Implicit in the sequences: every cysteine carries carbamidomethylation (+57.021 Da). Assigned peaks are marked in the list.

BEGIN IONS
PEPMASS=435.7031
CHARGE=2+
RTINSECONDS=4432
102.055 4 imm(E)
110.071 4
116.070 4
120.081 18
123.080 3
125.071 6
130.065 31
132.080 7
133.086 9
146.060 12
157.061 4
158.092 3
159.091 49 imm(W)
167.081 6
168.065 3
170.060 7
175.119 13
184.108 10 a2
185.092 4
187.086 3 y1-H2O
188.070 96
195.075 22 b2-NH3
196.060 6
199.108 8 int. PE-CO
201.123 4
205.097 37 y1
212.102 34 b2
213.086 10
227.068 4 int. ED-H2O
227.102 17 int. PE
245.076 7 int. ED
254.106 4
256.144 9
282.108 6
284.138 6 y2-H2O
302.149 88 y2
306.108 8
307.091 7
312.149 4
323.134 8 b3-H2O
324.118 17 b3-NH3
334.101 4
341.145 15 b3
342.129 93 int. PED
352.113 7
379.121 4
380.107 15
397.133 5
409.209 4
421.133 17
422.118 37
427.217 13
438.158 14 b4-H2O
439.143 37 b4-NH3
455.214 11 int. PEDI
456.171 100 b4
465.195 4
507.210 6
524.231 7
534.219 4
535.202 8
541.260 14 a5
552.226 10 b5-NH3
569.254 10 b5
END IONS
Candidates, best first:
- NPEDIPW	0.98
Modified residues: none; Chemical formula: C40H55N9O13; Calculated monoisotopic mass: 869.3919 Da; Intensity explained: 59%; Cleavages seen: 5 of 6; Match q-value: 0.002; Observed mass: 869.392 Da; Peptide ends: one end was not made by the enzyme

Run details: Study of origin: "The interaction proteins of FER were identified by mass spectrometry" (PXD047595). Sample organism: Arabidopsis thaliana. Digestion was done with trypsin. The instrument in this experiment was Q Exactive Plus; ions were fragmented by HCD.